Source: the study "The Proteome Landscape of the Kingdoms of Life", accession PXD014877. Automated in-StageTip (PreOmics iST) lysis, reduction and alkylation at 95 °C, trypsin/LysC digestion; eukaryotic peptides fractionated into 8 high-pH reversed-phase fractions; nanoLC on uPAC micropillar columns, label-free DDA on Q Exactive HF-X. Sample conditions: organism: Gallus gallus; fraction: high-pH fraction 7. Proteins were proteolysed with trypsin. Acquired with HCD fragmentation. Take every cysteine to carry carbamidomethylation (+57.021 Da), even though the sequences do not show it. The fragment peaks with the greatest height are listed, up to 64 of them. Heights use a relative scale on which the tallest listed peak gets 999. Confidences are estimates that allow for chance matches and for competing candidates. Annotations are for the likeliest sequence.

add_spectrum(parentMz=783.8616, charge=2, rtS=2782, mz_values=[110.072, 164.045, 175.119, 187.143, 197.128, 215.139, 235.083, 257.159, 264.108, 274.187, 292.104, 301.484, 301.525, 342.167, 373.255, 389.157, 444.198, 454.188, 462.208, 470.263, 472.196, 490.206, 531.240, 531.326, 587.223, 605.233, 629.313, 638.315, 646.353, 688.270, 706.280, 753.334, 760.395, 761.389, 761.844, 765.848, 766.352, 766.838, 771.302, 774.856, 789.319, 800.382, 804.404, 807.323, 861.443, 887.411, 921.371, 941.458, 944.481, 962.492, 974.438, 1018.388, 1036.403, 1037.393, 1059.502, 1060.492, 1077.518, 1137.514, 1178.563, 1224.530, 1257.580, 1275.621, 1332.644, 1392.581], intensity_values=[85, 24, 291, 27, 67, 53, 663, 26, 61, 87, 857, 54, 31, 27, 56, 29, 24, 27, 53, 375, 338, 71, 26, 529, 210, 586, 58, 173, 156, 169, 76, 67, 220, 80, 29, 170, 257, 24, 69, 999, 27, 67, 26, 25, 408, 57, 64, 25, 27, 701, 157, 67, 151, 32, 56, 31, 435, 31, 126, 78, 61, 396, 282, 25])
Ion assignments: 175.12 y1; 274.19 y2; 373.26 y3; 531.33 y5; 646.35 y6; 760.40 y7; 861.44 y8; 962.49 y9; 1077.52 y10; 1178.56 y11; 1275.62 y12; 638.32 y12++; 1332.64 y13; 235.08 b2; 292.10 b3; 389.16 b4; 490.21 b5; 605.23 b6; 706.28 b7; 807.32 b8; 921.37 b9; 1036.40 b10; 257.16 y2-NH3; 944.48 y9-H2O; 1059.50 y10-H2O; 1060.49 y10-NH3; 472.20 b5-H2O; 587.22 b6-H2O; 688.27 b7-H2O; 789.32 b8-H2O; 1018.39 b10-H2O; 264.11 a3; 462.21 a5; 774.86 precursor-H2O++; 110.07 imm H
First choice: HN(-17.03)GPTDTTNDGTVVR (75%)
Observed mass: 1565.709 Da